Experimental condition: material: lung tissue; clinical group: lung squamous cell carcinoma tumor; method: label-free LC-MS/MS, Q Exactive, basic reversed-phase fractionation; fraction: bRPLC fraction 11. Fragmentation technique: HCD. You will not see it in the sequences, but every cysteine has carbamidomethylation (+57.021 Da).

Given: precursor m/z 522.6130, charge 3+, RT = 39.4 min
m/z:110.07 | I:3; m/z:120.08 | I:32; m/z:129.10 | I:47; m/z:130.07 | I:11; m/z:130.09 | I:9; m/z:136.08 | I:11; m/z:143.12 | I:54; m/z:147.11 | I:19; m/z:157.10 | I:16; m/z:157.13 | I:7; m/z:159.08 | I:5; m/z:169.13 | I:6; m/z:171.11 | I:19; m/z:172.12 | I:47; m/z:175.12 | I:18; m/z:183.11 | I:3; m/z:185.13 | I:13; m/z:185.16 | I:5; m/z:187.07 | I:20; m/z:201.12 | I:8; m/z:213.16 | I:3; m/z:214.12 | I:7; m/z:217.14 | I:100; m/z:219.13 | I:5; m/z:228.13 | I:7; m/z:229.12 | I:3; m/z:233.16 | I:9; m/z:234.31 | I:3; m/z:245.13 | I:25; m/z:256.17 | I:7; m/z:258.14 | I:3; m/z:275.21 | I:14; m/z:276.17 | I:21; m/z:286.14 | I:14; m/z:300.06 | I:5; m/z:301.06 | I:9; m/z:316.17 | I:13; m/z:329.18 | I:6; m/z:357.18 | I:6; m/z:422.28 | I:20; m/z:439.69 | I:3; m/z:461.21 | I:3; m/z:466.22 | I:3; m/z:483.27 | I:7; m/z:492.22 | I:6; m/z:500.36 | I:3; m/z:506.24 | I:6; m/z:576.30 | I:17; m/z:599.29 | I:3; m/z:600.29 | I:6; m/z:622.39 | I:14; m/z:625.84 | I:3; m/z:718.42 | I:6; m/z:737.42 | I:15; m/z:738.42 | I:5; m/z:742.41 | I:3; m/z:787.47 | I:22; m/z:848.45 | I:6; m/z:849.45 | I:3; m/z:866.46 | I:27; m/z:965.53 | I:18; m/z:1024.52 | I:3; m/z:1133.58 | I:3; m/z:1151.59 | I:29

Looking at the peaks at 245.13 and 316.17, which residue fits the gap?
They sit 71.04 apart, and that matches alanine (A) (residue mass 71.04).

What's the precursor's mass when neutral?
Mass (neutral) 1564.817 Da, computed as (m/z − 1.00728) × 3.

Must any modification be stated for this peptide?
No modification to report.

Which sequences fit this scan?
1) MLAVGEVEDSIFKK, 0.99

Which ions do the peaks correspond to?
147.11 -> y1, 275.21 -> y2, 422.28 -> y3, 622.39 -> y5, 737.42 -> y6, 866.46 -> y7, 965.53 -> y8, 483.27 -> y8++, 1151.59 -> y10, 576.30 -> y10++, 625.84 -> y11++, 245.13 -> b2, 316.17 -> b3, 129.10 -> y1-H2O, 130.09 -> y1-NH3, 848.45 -> y7-H2O, 1133.58 -> y10-H2O, 217.14 -> a2, 143.12 -> internal-AV-CO, 157.10 -> internal-VG, 157.13 -> internal-LA-CO, 159.08 -> internal-GE-CO, 171.11 -> internal-AV, 183.11 -> internal-SI-H2O, 185.13 -> internal-LA, 187.07 -> internal-GE, 201.12 -> internal-SI, 228.13 -> internal-AVG, 229.12 -> internal-EV, 276.17 -> internal-FK, 286.14 -> internal-VGE, 357.18 -> internal-AVGE, 120.08 -> immonium F

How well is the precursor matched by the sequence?
The mass error is +0.1 ppm, as the calculated m/z is 522.6130.

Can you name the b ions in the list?
b2 and b3.

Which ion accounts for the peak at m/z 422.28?
The peak at m/z 422.28 belongs to y3, i.e. the last 3 residues (FKK), charge 1+.